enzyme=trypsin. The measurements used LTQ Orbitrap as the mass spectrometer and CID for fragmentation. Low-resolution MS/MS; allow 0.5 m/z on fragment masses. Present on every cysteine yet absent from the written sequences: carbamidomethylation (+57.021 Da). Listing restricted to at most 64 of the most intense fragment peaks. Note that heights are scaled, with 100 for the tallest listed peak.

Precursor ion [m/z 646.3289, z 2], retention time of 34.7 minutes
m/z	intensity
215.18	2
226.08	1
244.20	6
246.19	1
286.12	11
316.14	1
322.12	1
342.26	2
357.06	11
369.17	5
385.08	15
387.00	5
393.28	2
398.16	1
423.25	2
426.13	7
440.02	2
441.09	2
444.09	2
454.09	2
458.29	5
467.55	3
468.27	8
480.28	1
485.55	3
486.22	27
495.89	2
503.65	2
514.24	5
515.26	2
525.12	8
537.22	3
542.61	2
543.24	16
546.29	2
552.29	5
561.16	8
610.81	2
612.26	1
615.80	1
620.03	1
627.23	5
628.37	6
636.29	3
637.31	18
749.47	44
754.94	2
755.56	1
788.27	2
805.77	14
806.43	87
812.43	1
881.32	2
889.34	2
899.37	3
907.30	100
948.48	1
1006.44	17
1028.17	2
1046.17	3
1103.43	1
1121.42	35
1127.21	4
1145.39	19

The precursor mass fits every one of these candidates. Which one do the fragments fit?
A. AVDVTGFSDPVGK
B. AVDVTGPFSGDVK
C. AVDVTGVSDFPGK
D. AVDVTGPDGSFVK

Candidate D. Compare the matched b and y ions: 15 for A, 16 for B, 14 for C and 22 for D.

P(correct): 0.99
Fragment annotation: y(9) = 907.30 | y(8) = 806.43 | y(7) = 749.47 | y(11) = 1121.42 | b(5) = 486.22 | b(12) = 1145.39 | parent-H2O(2+) = 637.31 | y(10) = 1006.44 | b(6) = 543.24 | b(4) = 385.08 | b(3) = 286.12 | a(4) = 357.06 | b(6)-H2O = 525.12 | y(11)(2+) = 561.16 | b(5)-H2O = 468.27 | a(5) = 458.29 | y(5) = 537.22 | b(10) = 899.37 | y(9)-H2O = 889.34 | b(10)-H2O = 881.32 | y(8)-H2O = 788.27 | y(9)(2+) = 454.09